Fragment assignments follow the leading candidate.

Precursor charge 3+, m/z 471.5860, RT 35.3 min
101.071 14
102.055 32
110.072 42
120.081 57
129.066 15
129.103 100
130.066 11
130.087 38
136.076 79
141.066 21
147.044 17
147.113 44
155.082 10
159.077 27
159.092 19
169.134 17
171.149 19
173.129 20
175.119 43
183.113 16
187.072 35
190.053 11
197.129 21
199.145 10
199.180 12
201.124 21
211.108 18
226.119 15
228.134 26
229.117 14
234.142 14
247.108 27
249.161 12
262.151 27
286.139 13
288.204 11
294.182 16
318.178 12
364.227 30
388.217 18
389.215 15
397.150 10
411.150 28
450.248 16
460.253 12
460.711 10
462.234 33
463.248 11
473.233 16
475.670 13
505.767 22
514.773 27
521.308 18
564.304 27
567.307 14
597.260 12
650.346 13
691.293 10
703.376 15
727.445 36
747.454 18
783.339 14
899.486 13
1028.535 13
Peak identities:
175.119 y1 +R
288.204 y2 +L
727.445 y6
364.227 y6++
899.486 y8 +GD
450.248 y8++
1028.535 y9 +E
514.773 y9++
564.304 y10++ +V
187.072 b2 +GE
286.139 b3 +V
783.339 b8
505.767 y9-H2O++
159.077 a2
102.055 imm E
Top candidate: GEVVEGDPDKVLR, very high, 99%
Modified residues: none
Matched intensity: 25%
Cleavages seen: 8 of 12
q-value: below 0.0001
Protein match: Mitochondrial import inner membrane translocase subunit TIM44 (TIMM44, O43615)
Organism: Homo sapiens
Order not shown by the fragments: G1-E2, G6-D7, D9-V11

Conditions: Organisms in this study: Homo sapiens and Mus musculus. Experimental condition: strain: hiPSC-derived induced neurons; material: induced neurons; time: 3 weeks; extract: postsynaptic density fraction. Enzyme used for proteolysis: trypsin. Spectra from Q Exactive, fragmentation method HCD.